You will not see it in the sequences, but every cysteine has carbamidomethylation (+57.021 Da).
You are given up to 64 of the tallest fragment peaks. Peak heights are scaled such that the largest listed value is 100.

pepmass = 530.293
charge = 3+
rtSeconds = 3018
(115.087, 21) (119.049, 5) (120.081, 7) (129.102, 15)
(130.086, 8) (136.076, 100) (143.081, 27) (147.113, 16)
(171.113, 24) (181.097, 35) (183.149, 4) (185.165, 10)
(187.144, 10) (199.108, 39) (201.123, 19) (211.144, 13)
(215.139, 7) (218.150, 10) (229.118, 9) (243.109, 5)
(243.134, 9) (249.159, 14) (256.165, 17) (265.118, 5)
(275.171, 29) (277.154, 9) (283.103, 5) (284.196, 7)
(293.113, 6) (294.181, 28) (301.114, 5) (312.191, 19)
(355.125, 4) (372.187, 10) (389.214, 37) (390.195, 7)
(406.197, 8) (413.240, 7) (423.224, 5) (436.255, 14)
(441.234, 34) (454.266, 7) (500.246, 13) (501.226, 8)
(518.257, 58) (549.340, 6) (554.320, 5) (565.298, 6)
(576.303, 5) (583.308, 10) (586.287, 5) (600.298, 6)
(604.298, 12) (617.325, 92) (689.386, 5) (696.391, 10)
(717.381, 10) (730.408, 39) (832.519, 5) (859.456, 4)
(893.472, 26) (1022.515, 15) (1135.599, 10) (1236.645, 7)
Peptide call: AALPTIEYLVENGAK (0.99)
Chemical formula: C72H117N17O23; Intensity explained: 91%; Backbone bonds with an ion: 13 of 14; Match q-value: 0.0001; Neutral mass: 1587.857 Da; Order taken from the database: none
Peaks accounted for: 115.087 = a(2), 129.102 = y(1)-H2O, 130.086 = y(1)-NH3, 136.076 = imm. Y, 143.081 = b(2), 147.113 = y(1), 171.113 = internal PT-CO, 181.097 = internal PT-H2O, 183.149 = internal LP-CO, 187.144 = internal TI-CO, 199.108 = internal PT, 201.123 = y(2)-NH3, 211.144 = internal LP, 215.139 = internal TI, 218.150 = y(2), 229.118 = internal VE, 243.109 = internal NGA, 243.134 = internal IE, 249.159 = internal YL-CO, 256.165 = b(3), 265.118 = internal EY-CO, 275.171 = y(3), 277.154 = internal YL, 283.103 = internal ENG-H2O, 293.113 = internal EY, 294.181 = internal LPT-H2O, 301.114 = internal ENG, 312.191 = internal LPT, 372.187 = y(4)-NH3, 389.214 = y(4), 406.197 = internal IEY, 436.255 = b(5)-H2O, 441.234 = internal PTIE, 454.266 = b(5), 500.246 = y(5)-H2O, 501.226 = y(5)-NH3, 518.257 = y(5), 549.340 = b(6)-H2O, 600.298 = y(6)-NH3, 604.298 = internal PTIEY, 617.325 = y(6), 696.391 = b(7), 717.381 = internal PTIEYL, 730.408 = y(7), 859.456 = b(8), 893.472 = y(8), 1022.515 = y(9), 1135.599 = y(10), 1236.645 = y(11)

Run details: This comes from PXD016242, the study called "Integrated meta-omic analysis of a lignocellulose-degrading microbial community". Proteins were subjected to digestion with trypsin. The measurements used Q Exactive as the mass spectrometer and HCD for fragmentation.